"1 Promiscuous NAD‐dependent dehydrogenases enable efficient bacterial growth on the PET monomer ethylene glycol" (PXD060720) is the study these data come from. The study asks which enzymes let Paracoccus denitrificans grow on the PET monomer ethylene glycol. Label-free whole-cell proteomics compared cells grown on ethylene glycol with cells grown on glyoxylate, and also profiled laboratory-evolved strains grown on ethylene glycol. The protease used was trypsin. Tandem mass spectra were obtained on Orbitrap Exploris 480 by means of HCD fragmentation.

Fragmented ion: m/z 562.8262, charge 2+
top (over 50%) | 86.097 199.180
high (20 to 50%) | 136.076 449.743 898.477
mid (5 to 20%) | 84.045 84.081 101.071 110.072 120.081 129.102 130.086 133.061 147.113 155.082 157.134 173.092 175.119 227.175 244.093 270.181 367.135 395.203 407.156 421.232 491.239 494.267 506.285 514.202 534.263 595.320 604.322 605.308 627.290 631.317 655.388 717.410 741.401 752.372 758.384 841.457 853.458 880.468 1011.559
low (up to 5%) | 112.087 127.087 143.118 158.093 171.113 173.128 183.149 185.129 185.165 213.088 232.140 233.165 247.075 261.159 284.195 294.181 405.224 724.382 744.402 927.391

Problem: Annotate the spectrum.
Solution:
- y1 +K, 147.11
- y2 +F, 294.18
- y5 +HEA, 631.32
- y6 +I, 744.40
- y7 +P, 841.46
- y7^2+, 421.23
- y8 +G, 898.48
- y8^2+, 449.74
- y9 +L, 1011.56
- y9^2+, 506.29
- b2 +LL, 227.18
- b3 +G, 284.20
- y1-H2O, 129.10
- y1-NH3, 130.09
- y8-H2O, 880.47
- a2, 199.18
- int(GP-CO), 127.09
- int(LG-CO), 143.12
- int(GP), 155.08
- int(LG), 171.11
- int(GPIH), 405.22
- imm. E-H2O, 84.05
- imm. K-NH3, 84.08
- imm. L/I, 86.10
- imm. H, 110.07
- imm. F, 120.08

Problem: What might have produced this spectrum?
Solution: LLGPIHEAFK
ID confidence: 0.99

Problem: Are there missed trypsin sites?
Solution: None were missed.

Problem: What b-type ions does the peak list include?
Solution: b2 and b3.

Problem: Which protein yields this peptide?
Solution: Peptidase S49 (Pden_2309, A1B4F6), residues 166 to 175.

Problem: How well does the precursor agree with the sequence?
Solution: With a calculated m/z of 562.8268, the error comes to -1.0 ppm.